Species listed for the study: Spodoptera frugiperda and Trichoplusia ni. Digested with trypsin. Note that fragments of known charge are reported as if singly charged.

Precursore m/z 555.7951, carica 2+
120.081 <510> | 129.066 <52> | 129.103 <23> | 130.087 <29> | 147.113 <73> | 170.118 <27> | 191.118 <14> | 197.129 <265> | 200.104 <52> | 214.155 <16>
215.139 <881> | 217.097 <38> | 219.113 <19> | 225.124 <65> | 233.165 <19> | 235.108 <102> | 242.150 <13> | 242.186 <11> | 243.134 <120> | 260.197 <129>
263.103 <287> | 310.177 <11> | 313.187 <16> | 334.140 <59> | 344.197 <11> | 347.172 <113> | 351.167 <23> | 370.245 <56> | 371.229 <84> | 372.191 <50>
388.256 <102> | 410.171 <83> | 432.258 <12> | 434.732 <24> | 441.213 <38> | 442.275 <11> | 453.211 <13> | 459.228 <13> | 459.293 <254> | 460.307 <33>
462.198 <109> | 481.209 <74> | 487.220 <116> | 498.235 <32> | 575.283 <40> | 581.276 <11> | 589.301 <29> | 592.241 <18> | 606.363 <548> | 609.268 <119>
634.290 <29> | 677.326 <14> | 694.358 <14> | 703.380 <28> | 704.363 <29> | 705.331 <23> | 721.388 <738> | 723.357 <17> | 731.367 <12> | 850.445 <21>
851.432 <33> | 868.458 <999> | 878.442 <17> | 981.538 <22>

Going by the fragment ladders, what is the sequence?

Precursor at m/z 555.7951 and 2+, hence neutral mass 1109.576 Da.

In the y series, reading runs from the C-terminus and begins at water plus a proton (19.018):
y1 147.113: +128.095 = K
y2 260.197: +113.084 = L/I
y3 388.256: +128.059 = Q
y4 459.293: +71.037 = A
y5 606.363: +147.070 = F
y6 721.388: +115.025 = D
y7 868.458: +147.070 = F
y8 981.538: +113.080 = L/I
Subtract the last y ion from the whole peptide (MH+): 129.04 = E

Result: EIFDFAQIK, 1109.576 Da (calculated). The steps do not tell L from I, so the letters chosen there are not shown by the ladders.

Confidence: 99%
Fragment assignments: imm. F at 120.081, y1-18 at 129.103, y1-17 at 130.087, y1 at 147.113, FA-28 internal at 191.118, AQ internal at 200.104, QI-28 internal at 214.155, a2 at 215.139, FA internal at 219.113, b2-18 at 225.124, FD-28 internal at 235.108, QI internal at 242.150, y2-18 at 242.186, b2 at 243.134, y2 at 260.197, FD internal at 263.103, AQI internal at 313.187, DFA internal at 334.140, FAQ internal at 347.172, y3-18 at 370.245, y3-17 at 371.229, b3-18 at 372.191, y3 at 388.256, FDF internal at 410.171, y7^2 at 434.732, y4 at 459.293, DFAQ internal at 462.198, FDFA internal at 481.209, b4-18 at 487.220, y5 at 606.363, b5-18 at 634.290, y6-18 at 703.380, y6-17 at 704.363, b6-18 at 705.331, y6 at 721.388, y7-18 at 850.445, y7-17 at 851.432, y7 at 868.458, y8 at 981.538